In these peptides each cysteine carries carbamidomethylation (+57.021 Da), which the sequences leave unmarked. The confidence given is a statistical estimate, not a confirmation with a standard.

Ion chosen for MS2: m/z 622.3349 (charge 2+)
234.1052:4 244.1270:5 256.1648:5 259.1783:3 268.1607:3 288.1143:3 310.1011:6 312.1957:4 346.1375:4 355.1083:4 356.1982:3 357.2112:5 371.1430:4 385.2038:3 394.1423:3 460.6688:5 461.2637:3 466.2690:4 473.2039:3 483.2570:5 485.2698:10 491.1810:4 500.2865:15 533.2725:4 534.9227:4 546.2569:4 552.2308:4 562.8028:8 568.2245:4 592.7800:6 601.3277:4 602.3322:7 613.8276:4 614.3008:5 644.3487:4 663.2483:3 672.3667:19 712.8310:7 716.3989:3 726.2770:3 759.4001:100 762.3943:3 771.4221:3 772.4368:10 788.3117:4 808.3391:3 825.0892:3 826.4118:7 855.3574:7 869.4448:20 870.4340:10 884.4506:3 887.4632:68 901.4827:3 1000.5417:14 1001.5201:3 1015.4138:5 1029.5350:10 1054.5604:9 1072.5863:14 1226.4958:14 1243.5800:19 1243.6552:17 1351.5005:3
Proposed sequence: TAALQSATPVER
Match confidence: near certain, 99%
Alternatives: none in contention
Modifications: none
Theoretical neutral mass: 1242.6568 Da
Mass error: -1.3 ppm
Matched intensity: 58%
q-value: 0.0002
Protein match: Dystrophin (DMD, P11532)
Residues: 2060-2071
Taxon: Homo sapiens
Order taken from the database: T1-A3, P9-R12
Fragment matches:
500.2865  y4+
601.3277  y5+
672.3667  y6+
759.4001  y7+
887.4632  y8+
1000.5417  y9+
244.1270  b3+
357.2112  b4+
485.2698  b5+
483.2570  y4-NH3+
869.4448  y8-H2O+
870.4340  y8-NH3+
1054.5604  y10-NH3+
562.8028  y11-H2O++
613.8276  parent-NH3++
1243.6552  parent+
256.1648  internal-AAL

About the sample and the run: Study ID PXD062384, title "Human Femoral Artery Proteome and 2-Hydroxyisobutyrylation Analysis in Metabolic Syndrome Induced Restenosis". Source species: Homo sapiens. The peptides result from digestion with trypsin. The mass spectrometer was timsTOF Pro. The software merged each recognised isotope cluster into one peak at charge 1.